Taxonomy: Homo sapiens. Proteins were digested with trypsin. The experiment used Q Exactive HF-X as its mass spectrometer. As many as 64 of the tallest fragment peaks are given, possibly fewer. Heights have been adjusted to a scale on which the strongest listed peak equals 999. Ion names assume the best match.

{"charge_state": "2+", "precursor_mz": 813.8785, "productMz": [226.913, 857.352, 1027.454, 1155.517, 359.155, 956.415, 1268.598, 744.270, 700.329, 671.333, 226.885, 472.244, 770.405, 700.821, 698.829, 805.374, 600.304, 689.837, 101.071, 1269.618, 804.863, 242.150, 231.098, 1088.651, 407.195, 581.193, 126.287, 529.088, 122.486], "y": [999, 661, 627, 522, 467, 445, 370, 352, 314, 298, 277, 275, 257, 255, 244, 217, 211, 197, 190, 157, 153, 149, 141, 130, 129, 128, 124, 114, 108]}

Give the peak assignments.
* 407.195 = y3 +MEK
* 744.270 = y6 +C[Methylthio]ST
* 857.352 = y7 +L
* 956.415 = y8 +V
* 1027.454 = y9 +A
* 1155.517 = y10 +Q
* 1268.598 = y11 +L
* 698.829 = y12(2+) +Q
* 231.098 = b2 +TE
* 359.155 = b3 +Q
* 472.244 = b4 +L
* 600.304 = b5 +Q
* 671.333 = b6 +A
* 770.405 = b7 +V
* 689.837 = y12-H2O(2+)
* 804.863 = precursor-H2O(2+)
* 805.374 = precursor-NH3(2+)
* 242.150 = QL internal
* 101.071 = Q immonium

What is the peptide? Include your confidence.
* TEQLQAVLC[Methylthio]STMEK, probability 99%

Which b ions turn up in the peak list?
b2, b3, b4, b5, b6 and b7.

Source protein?
WD repeat-containing protein 18 (WDR18, Q9BV38), residues 376 to 389.

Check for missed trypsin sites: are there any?
No.

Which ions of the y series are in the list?
y3, y6, y7, y8, y9, y10, y11 and y12.